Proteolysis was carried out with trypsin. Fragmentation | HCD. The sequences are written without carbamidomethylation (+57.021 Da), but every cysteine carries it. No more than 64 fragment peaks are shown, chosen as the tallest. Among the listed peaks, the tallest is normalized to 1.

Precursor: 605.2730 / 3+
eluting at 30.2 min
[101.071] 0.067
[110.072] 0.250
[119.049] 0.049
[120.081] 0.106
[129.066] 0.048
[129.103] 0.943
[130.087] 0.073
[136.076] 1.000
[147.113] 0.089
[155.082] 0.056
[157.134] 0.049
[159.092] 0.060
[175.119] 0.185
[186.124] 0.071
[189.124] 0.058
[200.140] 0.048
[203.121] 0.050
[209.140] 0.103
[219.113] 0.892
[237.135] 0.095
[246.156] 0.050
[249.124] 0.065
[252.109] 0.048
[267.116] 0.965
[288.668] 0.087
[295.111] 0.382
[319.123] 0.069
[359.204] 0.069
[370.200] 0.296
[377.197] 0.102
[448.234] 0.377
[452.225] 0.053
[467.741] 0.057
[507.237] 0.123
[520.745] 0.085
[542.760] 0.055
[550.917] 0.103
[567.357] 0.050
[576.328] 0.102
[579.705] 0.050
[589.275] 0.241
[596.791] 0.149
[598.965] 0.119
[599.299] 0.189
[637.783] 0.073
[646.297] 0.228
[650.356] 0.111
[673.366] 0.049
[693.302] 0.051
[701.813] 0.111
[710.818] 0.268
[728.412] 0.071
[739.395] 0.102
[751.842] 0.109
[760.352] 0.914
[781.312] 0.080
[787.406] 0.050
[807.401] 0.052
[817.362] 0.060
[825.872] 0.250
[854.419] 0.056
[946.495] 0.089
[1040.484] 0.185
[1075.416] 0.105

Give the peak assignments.
175.119 is y1 +R, 246.156 is y2 +A, 377.197 is y3 +M, 448.234 is y4 +A, 576.328 is y5 +K, 288.668 is y5²⁺, 739.395 is y6 +Y, 370.200 is y6²⁺, 854.419 is y7 +D, 1040.484 is y9 +GE, 520.745 is y9²⁺, 589.275 is y10²⁺ +H, 646.297 is y11²⁺ +N, 710.818 is y12²⁺ +E, 760.352 is y13²⁺ +V, 507.237 is y13³⁺, 825.872 is y14²⁺ +M, 550.917 is y14³⁺, 295.111 is b2 +YM, 1075.416 is b9, 637.783 is y11-NH3²⁺, 701.813 is y12-H2O²⁺, 751.842 is y13-NH3²⁺, 817.362 is y14-NH3²⁺, 267.116 is a2, 200.140 is internal KA, 252.109 is internal NH, 110.072 is imm H, 136.076 is imm Y

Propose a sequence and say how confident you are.
YMVENHGEDYKAMAR (confident)